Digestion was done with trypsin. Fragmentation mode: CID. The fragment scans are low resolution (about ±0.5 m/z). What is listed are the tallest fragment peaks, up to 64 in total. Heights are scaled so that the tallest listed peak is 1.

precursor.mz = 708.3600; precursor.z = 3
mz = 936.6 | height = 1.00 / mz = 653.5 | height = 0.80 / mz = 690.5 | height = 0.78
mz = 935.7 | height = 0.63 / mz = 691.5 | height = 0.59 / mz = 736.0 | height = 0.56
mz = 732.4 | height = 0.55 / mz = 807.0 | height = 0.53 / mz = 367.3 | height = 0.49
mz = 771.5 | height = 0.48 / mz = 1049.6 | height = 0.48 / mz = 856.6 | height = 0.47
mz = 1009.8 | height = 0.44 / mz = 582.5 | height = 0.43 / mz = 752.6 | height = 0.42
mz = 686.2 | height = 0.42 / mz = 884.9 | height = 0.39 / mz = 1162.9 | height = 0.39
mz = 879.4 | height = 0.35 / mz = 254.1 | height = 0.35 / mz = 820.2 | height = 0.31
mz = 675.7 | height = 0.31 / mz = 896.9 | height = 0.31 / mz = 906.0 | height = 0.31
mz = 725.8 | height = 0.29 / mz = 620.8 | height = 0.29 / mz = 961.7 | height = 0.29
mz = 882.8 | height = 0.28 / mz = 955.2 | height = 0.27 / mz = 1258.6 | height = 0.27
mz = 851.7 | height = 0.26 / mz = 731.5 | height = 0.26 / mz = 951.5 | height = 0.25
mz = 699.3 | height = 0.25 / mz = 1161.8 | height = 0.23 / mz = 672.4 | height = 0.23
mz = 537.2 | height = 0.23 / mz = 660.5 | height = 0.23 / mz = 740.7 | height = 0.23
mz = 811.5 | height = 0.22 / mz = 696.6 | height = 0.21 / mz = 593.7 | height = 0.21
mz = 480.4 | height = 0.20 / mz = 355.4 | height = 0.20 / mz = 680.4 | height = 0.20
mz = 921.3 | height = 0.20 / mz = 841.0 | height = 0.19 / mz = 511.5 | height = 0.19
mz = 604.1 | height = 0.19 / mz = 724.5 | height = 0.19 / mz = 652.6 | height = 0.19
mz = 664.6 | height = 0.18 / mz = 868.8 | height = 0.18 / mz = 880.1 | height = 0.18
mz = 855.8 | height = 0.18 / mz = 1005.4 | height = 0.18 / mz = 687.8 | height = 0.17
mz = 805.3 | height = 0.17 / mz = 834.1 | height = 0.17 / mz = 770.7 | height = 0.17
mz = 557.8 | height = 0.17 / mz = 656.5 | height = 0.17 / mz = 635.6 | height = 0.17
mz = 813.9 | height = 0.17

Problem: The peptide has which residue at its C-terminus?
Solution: K (lysine).

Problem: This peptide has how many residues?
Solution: Residues: 21.

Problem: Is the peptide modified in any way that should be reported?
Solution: Yes, it carries carbamidomethylation on C1 and a heavy SILAC label on K21.

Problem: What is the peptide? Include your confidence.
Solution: C[+57.0215]AVSSLSDMYSGIVAAVGSLK[+8.0142], probability 99%

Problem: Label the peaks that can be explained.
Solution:
y3	355.4
y5	511.5
b10 2+	557.8
y6	582.5
b12-H2O 2+	620.8
y7-H2O	635.6
y13 2+	652.6
y7	653.5
b13 2+	686.2
b14 2+	736.0
y8	752.6
b15 2+	771.5
b16 2+	807.0
b17 2+	856.6
b18 2+	884.9
y18 2+	896.9
b9	951.5
y11	1009.8
b12	1258.6

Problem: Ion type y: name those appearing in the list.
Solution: y3, y5, y6, y7, y8, y11, y13 and y18.

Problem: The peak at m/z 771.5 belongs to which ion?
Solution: Peak m/z 771.5 -> b15 2+: the first 15 residues (CAVSSLSDMYSGIVA), charge 2+.

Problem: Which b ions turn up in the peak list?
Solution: b9, b10, b12, b13, b14, b15, b16, b17 and b18.